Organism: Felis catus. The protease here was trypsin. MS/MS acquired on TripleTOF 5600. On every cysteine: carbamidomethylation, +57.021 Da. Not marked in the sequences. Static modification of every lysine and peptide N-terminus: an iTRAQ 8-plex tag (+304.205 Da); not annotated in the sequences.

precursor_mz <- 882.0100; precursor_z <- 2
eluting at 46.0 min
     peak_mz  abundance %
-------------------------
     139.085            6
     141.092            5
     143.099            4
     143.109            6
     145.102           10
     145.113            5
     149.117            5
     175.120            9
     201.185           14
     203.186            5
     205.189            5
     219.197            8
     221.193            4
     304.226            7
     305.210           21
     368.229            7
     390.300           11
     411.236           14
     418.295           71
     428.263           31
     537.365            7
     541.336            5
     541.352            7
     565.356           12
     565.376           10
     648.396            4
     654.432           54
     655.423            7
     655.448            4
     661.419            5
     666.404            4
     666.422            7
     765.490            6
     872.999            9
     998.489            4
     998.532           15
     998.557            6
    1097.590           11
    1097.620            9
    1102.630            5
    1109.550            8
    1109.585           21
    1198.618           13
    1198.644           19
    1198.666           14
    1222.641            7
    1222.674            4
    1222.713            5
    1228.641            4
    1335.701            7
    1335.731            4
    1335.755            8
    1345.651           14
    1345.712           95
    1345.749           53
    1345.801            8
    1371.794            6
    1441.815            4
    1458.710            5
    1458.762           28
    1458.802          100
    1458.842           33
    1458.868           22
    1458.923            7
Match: IFTVDNDLLPVGR, 0.99
Elemental formula: C73[13C]7H131N20[15N]O23
Monoisotopic mass: 1761.9932 Da
Precursor error: +6.9 ppm
Intensity explained: 45%
Source protein: Complement C3 (C3, A0ABI8ASK7)
Neutral mass: 1762.005 Da
Interpreted peaks: 1345.71 y(12), 418.30 b(1), 654.43 y(6), 428.26 y(4), 1109.59 b(7), 1198.64 y(11), 998.53 y(9), 411.24 y(4)-17, 565.36 b(2), 390.30 a(1), 1097.59 y(10), 175.12 y(1), 873.00 p-18^2+, 1335.76 b(9), 541.35 y(5), 537.37 a(2), 666.42 b(3), 765.49 b(4), 1222.67 b(8), 648.40 b(3)-18